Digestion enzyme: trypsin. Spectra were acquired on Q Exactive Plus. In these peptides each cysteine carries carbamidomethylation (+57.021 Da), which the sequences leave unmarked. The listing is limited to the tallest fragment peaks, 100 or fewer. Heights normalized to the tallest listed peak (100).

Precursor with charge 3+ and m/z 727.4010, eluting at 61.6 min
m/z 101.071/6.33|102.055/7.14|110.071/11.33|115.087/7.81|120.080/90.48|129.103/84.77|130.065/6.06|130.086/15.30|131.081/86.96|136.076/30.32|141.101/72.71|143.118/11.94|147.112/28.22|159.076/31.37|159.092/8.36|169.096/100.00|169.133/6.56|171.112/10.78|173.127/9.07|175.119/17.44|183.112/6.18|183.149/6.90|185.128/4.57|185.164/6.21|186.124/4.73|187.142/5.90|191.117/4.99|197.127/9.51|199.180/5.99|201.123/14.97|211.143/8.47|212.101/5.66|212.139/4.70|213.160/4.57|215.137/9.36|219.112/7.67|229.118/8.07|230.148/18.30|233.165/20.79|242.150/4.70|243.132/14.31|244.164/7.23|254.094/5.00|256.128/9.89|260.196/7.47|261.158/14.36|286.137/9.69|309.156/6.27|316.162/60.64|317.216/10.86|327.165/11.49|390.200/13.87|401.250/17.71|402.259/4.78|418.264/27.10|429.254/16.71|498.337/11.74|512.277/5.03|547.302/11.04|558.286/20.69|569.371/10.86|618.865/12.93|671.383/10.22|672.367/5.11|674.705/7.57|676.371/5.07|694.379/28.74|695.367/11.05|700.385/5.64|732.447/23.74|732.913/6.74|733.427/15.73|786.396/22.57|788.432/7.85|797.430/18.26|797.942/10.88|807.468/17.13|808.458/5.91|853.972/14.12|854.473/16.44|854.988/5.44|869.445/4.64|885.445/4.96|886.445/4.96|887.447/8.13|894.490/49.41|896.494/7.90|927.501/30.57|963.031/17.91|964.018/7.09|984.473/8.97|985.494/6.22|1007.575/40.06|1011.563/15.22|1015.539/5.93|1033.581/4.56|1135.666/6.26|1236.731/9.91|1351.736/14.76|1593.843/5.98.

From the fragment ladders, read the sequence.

The precursor has m/z 727.4010 and charge 3+, which gives a neutral mass of 2179.181 Da.

From a start of water plus a proton (19.018), the y ions read from the C-terminal end:
y1 147.112: +128.094 = K
y2 260.196: +113.084 = L/I
y3 317.216: +57.020 = G
y4 418.264: +101.048 = T
y5 547.302: +129.038 = E
y6 694.379: +147.077 = F
y7 807.468: +113.089 = L/I
y8 894.490: +87.022 = S
y9 1007.575: +113.085 = L/I
y10 1135.666: +128.091 = K
y11 1236.731: +101.065 = T
Step from the final y ion to the whole peptide (MH+): 943.46 = a stretch of undetermined residues

b ions: N-terminus first, starting mass one proton (1.007):
b2 159.076: +158.069 = a gap that may be A + S, or G + T (this step gives no order)
b3 256.128: +97.052 = P
b4 327.165: +71.037 = A

Across the two ladders, b 327.165 to the complement of y 1236.731: 617.30 = a stretch of undetermined residues

Result: (158.069 Da)PA(617.30 Da)TKLSLFETGLK, incomplete where a mass is shown. L stands for leucine or isoleucine, which have the same mass.

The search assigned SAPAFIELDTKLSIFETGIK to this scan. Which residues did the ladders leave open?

SA weighs 158.069, for the gap of 158.069.
FIELD weighs 617.306, for the gap of 617.30.
Peptide mass: 2179.178 Da (calculated).

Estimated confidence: 99%
Annotation: {"y1": 147.112, "y2": 260.196, "y3": 317.216, "y4": 418.264, "y5": 547.302, "y6": 694.379, "y7": 807.468, "y8": 894.490, "y9": 1007.575, "y10": 1135.666, "y11": 1236.731, "y11++": 618.865, "y12": 1351.736, "y12++": 676.371, "y13++": 732.913, "y14": 1593.843, "y14++": 797.430, "y15++": 853.972, "y16++": 927.501, "y17++": 963.031, "y18++": 1011.563, "y18+++": 674.705, "b2": 159.076, "b3": 256.128, "b4": 327.165, "y1-H2O": 129.103, "y1-NH3": 130.086, "y4-NH3++": 201.123, "y14-H2O++": 788.432, "b4-H2O": 309.156, "a2": 131.081, "internal-AP-CO": 141.101, "internal-GI-CO": 143.118, "internal-AP": 169.096, "internal-GI": 171.112, "internal-AF-CO": 191.117, "internal-TK-H2O": 212.139, "internal-IE-CO": 215.137, "internal-AF": 219.112, "internal-LD": 229.118, "internal-TK": 230.148, "internal-FI-CO": 233.165, "internal-IE": 243.132, "internal-FI": 261.158, "internal-PAF": 316.162, "internal-FIE": 390.200, "internal-PAFIE": 558.286, "imm. E": 102.055, "imm. F": 120.080, "y15++ isotope": 854.473}